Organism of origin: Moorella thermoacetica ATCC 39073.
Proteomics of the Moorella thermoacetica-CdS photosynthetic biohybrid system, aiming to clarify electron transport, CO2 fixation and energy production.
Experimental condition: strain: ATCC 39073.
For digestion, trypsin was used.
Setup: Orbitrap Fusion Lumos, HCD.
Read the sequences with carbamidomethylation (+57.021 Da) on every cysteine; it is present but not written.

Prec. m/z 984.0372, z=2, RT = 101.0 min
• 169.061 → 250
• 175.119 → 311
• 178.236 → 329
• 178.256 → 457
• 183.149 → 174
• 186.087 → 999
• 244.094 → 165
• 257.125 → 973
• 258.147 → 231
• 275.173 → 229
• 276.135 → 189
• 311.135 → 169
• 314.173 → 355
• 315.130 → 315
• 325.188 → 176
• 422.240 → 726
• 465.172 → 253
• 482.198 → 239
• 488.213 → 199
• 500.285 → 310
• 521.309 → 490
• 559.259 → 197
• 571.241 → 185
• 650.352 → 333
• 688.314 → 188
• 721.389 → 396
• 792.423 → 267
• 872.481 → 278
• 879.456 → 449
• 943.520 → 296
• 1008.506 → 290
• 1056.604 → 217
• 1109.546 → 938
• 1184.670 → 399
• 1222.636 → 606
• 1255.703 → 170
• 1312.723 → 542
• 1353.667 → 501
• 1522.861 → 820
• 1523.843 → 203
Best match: VDVMPLGAGALAGTTLPIDR (very high)
PTMs: none; Calculated mass: 1966.0557 Da; Mass error: +2.1 ppm; Explained intensity: 25%; Observed mass: 1966.060 Da; Order taken from the database: V1-V3, P5-L6, G9-A10, G13-L16, P17-D19
Explained peaks:
- y(1), 175.119
- b(3), 314.173
- y(4), 500.285
- y(8), 872.481
- y(9), 943.520
- y(10), 1056.604
- y(12), 1184.670
- y(13), 1255.703
- y(14), 1312.723
- y(16), 1522.861
Probable second peptide in the scan: GQAAGDLMITESAAEVFQK (2+), giving b(2) 186.087, b(3) 257.125, y(2) 275.173, y(3) 422.240, y(4) 521.309, y(5) 650.352, y(6) 721.389, y(7) 792.423, y(8) 879.456, y(9) 1008.506, y(10) 1109.546, y(11) 1222.636, y(12) 1353.667